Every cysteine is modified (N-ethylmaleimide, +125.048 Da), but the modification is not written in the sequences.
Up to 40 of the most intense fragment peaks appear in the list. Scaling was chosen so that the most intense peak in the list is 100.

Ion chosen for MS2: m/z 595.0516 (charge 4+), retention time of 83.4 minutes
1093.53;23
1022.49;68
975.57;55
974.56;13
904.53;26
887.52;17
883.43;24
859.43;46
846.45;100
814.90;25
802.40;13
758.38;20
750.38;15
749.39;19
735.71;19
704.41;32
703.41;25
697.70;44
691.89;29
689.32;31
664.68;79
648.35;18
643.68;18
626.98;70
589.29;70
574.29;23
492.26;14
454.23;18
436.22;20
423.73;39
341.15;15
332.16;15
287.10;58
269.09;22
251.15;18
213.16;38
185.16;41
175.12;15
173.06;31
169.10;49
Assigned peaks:
ion	m/z
y1	175.12
y6	648.35
y8	846.45
y8^2	423.73
y9^2	492.26
y13^2	750.38
y15^2	883.43
y15^3	589.29
y16^3	626.98
y17^3	664.68
y18^3	697.70
y19^3	735.71
b2	173.06
b3	287.10
b7	749.39
b14^2	814.90
b3-H2O	269.09
b12-NH3^2	689.32
b20-NH3^2	1093.53
int VL-CO	185.16
int VL	213.16
int LH	251.15
Proposed sequence: DGNVLLHEM[+15.9949]QIQHPTASMIAR
Estimated confidence: 99%
Lower-ranked matches: none
Modified residues: oxidation on M9; Calculated monoisotopic mass: 2376.1678 Da; Intensity explained: 62%; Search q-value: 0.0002; From protein: Chaperonin containing TCP1 subunit 6 (CCT6, Q9VXQ5); Residues: 59-79; Neutral mass: 2376.177 Da

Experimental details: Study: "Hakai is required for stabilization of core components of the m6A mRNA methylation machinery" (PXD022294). Organism(s): Drosophila melanogaster. The sample: strain: S2R+; material: cells; silac mix: Hakai knockdown (heavy) vs lacZ control knockdown (light), forward. Peptides were produced with trypsin as the protease. Acquired on Q Exactive Plus with HCD.